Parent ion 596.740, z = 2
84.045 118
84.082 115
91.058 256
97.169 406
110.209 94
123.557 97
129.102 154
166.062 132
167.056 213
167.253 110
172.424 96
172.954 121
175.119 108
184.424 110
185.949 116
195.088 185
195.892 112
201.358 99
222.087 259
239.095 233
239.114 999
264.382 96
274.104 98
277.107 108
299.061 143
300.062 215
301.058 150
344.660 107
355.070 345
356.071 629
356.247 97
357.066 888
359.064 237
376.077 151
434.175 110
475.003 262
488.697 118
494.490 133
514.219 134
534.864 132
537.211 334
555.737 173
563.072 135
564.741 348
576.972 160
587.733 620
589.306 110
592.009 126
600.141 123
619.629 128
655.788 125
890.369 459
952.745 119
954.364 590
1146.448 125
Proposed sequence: THTDC[+125.0477]M[+15.9949]TSR
Probability: 90%
Elemental formula: C45H73N15O19S2 | Calculated mass: 1191.4649 Da | Cleavages seen: 2 of 8 | Precursor neutral mass: 1191.465 Da | Order taken from the database: T1-H2, T3-S8
Fragment matches: 175.119: y(1), 239.114: b(2), 537.211: y(8)-H2O 2+, 564.741: parent-CH4SO 2+, 587.733: parent-H2O 2+, 890.369: y(7)-CH4SO, 954.364: y(7)

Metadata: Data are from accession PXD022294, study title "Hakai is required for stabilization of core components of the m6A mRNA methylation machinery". Organism: Drosophila melanogaster. Recorded for this sample: strain: S2R+; material: cells; genotype: control knockdown (lacZ dsRNA). Proteins were proteolysed with trypsin. Fragmentation: HCD; instrument: Q Exactive Plus.